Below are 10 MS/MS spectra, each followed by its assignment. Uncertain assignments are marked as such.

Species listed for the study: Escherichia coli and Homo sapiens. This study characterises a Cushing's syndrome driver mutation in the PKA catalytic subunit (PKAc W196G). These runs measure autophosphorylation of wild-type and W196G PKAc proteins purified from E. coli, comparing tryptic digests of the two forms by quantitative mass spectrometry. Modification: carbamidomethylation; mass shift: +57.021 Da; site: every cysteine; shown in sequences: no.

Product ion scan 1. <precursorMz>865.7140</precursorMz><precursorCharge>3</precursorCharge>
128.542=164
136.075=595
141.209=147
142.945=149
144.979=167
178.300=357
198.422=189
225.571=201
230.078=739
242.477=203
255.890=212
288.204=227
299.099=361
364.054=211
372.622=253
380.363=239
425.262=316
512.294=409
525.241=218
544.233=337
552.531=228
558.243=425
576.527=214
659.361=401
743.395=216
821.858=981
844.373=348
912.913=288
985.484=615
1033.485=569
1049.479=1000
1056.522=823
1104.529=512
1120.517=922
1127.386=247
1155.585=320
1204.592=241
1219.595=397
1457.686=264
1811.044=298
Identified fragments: -
Interpretation: not identified

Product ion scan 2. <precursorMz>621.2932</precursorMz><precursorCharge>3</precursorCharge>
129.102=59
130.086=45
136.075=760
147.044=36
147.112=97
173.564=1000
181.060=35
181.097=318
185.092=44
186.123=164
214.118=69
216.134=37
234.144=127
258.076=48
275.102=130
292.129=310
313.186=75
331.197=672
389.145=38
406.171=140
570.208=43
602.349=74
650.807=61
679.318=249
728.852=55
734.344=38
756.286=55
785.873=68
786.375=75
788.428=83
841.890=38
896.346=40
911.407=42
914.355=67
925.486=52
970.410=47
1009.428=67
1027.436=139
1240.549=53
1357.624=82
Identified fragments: [(147.112, "y1"), (234.144, "y2"), (331.197, "y3"), (602.349, "y6"), (788.428, "y7"), (925.486, "y8"), (650.807, "y12++"), (1357.624, "y13"), (679.318, "y13++"), (728.852, "y14++"), (785.873, "y15++"), (292.129, "b2"), (406.171, "b3"), (129.102, "y1-H2O"), (130.086, "y1-NH3"), (216.134, "y2-H2O"), (313.186, "y3-H2O"), (275.102, "b2-NH3"), (389.145, "b3-NH3"), (185.092, "int. PS"), (186.123, "int. NV-CO"), (214.118, "int. NV"), (136.075, "Imm-Y"), (786.375, "y15++ iso1")]
Interpretation: YQNVGGGCTHWGTIPSK - near certain, 99%

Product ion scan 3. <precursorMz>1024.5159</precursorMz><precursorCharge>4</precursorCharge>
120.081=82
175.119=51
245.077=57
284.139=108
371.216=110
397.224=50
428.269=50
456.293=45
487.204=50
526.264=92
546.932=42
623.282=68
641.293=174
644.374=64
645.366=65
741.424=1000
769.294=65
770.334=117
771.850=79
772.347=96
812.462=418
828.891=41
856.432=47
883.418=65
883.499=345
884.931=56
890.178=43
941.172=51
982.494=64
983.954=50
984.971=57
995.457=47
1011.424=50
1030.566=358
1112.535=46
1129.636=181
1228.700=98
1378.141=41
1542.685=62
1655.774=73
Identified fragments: -
Interpretation: none found

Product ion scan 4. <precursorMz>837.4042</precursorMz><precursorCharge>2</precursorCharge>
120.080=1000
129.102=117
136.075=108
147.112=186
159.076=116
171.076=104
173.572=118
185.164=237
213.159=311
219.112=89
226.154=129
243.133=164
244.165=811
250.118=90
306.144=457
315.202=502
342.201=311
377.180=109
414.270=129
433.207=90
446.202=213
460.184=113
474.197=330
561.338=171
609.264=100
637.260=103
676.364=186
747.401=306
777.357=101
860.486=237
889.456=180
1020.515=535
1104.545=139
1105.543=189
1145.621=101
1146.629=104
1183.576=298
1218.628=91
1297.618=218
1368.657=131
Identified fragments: [(147.112, "y1"), (244.165, "y2"), (315.202, "y3"), (414.270, "y4"), (561.338, "y5"), (676.364, "y6"), (747.401, "y7"), (860.486, "y8"), (1020.515, "y9"), (1183.576, "y10"), (1297.618, "y11"), (1368.657, "y12"), (159.076, "b2"), (306.144, "b3"), (377.180, "b4"), (129.102, "y1-H2O"), (226.154, "y2-H2O"), (474.197, "b5-NH3"), (637.260, "b6-NH3"), (219.112, "int. FA"), (433.207, "int. ADFV"), (460.184, "int. CLAD"), (120.080, "Imm-F"), (136.075, "Imm-Y")]
Interpretation: TGFANYCLADFVAPK - near certain, 99%

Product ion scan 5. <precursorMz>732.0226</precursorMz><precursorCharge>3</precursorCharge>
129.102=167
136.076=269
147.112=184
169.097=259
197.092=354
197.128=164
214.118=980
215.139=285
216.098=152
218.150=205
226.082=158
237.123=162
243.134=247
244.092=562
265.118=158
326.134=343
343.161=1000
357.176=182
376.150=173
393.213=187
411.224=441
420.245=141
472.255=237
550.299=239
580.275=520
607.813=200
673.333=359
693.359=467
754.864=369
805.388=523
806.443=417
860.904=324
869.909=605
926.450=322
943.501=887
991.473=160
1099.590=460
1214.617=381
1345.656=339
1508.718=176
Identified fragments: [(147.112, "y1"), (218.150, "y2"), (420.245, "y4"), (580.275, "y5"), (693.359, "y6"), (806.443, "y7"), (943.501, "y8"), (472.255, "y8++"), (1099.590, "y10"), (550.299, "y10++"), (1214.617, "y11"), (607.813, "y11++"), (1345.656, "y12"), (673.333, "y12++"), (1508.718, "y13"), (754.864, "y13++"), (805.388, "y14++"), (869.909, "y15++"), (926.450, "y16++"), (214.118, "b2"), (343.161, "b3"), (129.102, "y1-H2O"), (860.904, "y15-H2O++"), (197.092, "b2-NH3"), (326.134, "b3-NH3"), (215.139, "int. EI-CO"), (216.098, "int. NE-CO"), (226.082, "int. NE-H2O"), (237.123, "int. TY-CO"), (243.134, "int. EI"), (244.092, "int. NE"), (265.118, "int. TY"), (357.176, "int. NEI"), (136.076, "Imm-Y")]
Interpretation: VNEIETYMDGVHLICTTAK - near certain, 99%

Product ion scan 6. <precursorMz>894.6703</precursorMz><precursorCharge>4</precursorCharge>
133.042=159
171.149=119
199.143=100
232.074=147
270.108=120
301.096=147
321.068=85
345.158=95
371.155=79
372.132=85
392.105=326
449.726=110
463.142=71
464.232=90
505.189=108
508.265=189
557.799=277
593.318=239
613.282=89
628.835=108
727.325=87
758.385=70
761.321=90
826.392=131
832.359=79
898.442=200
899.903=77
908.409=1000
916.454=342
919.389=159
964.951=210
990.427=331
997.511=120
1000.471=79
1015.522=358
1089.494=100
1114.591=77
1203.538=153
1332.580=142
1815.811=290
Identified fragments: -
Interpretation: no peptide assigned

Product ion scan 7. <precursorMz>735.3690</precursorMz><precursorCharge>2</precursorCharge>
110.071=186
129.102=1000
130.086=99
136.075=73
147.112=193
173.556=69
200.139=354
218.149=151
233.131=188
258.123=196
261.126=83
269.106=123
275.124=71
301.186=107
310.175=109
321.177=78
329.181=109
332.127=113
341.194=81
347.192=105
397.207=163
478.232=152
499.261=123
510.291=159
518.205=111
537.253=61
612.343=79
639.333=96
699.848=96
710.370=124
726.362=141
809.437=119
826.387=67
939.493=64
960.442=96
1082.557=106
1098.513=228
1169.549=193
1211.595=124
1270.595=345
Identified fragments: [(147.112, "y1"), (310.175, "y2"), (397.207, "y3"), (510.291, "y4"), (639.333, "y5"), (710.370, "y6"), (809.437, "y7"), (1098.513, "y9"), (1169.549, "y10"), (1270.595, "y11"), (699.848, "y12++"), (200.139, "b2"), (301.186, "b3"), (960.442, "b9"), (129.102, "y1-H2O"), (130.086, "y1-NH3"), (726.362, "precursor-H2O++"), (136.075, "Imm-Y")]
Interpretation: AKTACEVAEISYK - near certain, 99%

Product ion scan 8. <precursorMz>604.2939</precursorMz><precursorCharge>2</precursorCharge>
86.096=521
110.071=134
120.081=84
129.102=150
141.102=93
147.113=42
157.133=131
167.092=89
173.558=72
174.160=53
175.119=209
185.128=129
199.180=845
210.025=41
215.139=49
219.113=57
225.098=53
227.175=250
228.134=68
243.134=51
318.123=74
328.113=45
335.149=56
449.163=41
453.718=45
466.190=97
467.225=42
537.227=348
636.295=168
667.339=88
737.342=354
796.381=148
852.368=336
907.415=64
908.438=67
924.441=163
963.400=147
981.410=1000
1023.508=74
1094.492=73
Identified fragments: [(175.119, "y1"), (335.149, "y2"), (466.190, "y3"), (537.227, "y4"), (636.295, "y5"), (737.342, "y6"), (852.368, "y7"), (981.410, "y8"), (1094.492, "y9"), (227.175, "b2"), (318.123, "y2-NH3"), (449.163, "y3-NH3"), (963.400, "y8-H2O"), (199.180, "a2"), (215.139, "int. IE-CO"), (243.134, "int. IE"), (86.096, "Imm-L/I")]
Interpretation: LIEDTVAMCR - near certain, 99%

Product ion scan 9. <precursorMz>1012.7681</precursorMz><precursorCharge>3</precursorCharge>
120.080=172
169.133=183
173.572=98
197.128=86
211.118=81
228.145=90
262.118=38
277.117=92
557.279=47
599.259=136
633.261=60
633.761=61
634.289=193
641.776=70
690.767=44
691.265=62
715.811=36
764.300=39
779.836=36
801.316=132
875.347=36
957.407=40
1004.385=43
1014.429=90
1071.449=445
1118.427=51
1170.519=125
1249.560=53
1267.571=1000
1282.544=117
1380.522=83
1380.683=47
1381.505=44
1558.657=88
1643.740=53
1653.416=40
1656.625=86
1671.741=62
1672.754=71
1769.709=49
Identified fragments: [(599.259, "y4"), (801.316, "y6"), (957.407, "y8"), (1014.429, "y9"), (1071.449, "y10"), (1170.519, "y11"), (1267.571, "y12"), (634.289, "y12++"), (228.145, "b2"), (875.347, "b7"), (1004.385, "b8"), (1118.427, "b9"), (1380.522, "b11"), (690.767, "b11++"), (764.300, "b12++"), (1656.625, "b13"), (1769.709, "b14"), (1249.560, "y12-H2O"), (211.118, "b2-NH3"), (557.279, "b5-H3PO4"), (1282.544, "b11-H3PO4"), (641.776, "b11-H3PO4++"), (1558.657, "b13-H3PO4"), (779.836, "b13-H3PO4++"), (1671.741, "b14-H3PO4"), (169.133, "int. PV-CO"), (197.128, "int. PV"), (262.118, "int. NF"), (277.117, "int. FE"), (120.080, "Imm-F"), (691.265, "b11++ iso1"), (1381.505, "b11 iso1"), (1672.754, "b14-H3PO4 iso1")]
Interpretation: ARPYS[Phospho]GYENFDFEIPVGGGVSDCYTR - near certain, 99%

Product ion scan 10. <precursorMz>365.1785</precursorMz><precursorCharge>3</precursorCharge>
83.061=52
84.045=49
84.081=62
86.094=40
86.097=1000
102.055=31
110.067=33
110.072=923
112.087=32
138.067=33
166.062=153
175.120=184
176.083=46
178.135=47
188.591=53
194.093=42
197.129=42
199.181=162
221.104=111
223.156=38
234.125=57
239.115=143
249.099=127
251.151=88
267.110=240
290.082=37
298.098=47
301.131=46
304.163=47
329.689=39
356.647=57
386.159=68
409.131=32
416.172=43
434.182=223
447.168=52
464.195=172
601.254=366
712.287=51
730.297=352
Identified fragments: [(175.120, "y1"), (304.163, "y2"), (464.195, "y3"), (601.254, "y4"), (301.131, "y4++"), (730.297, "y5"), (434.182, "y6++"), (447.168, "y3-NH3"), (712.287, "y5-H2O"), (356.647, "y5-H2O++"), (199.181, "a2"), (223.156, "int. IH-CO"), (239.115, "int. HE-CO"), (249.099, "int. HE-H2O"), (251.151, "int. IH"), (267.110, "int. HE"), (290.082, "int. CE"), (298.098, "int. HC"), (84.045, "Imm-E-H2O"), (86.097, "Imm-L/I"), (102.055, "Imm-E"), (110.072, "Imm-H"), (112.087, "Imm-R-NH3")]
Interpretation: LIHEHCER - near certain, 99%